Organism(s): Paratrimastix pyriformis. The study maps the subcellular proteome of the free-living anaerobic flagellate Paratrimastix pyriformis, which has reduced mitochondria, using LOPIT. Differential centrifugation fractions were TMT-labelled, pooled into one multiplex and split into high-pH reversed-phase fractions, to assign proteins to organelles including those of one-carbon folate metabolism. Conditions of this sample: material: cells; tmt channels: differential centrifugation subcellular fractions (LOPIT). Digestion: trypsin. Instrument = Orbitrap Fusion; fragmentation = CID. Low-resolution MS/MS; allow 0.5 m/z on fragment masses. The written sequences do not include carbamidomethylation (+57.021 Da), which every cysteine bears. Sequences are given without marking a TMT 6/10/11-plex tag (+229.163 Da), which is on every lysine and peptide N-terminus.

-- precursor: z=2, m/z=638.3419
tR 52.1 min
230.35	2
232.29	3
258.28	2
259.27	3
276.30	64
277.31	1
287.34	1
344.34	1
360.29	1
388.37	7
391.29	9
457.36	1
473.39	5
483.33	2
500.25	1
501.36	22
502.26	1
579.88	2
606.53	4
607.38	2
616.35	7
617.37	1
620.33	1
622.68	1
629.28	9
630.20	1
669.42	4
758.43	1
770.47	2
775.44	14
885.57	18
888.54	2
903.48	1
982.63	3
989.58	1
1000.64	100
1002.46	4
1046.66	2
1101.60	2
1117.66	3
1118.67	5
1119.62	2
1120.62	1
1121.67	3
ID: GTIPATDDTR (high)
Formula: C50[13C]4H91N14[15N]O20 | Precursor mass error: +1.8 ppm | Share of listed intensity explained: 81% | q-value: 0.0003 | Neutral mass: 1274.669 Da | Residues whose order the peaks leave open: G1-T2, P4-A5
Assignments: y_2 276.30; b_2 388.37; y_3 391.29; a_3 473.39; b_3 501.36; b_3+i 502.26; p-18(2+) 629.28; b_5 669.42; b_6 770.47; y_7 775.44; b_7 885.57; y_8 888.54; b_8-18 982.63; b_8 1000.64; b_9 1101.60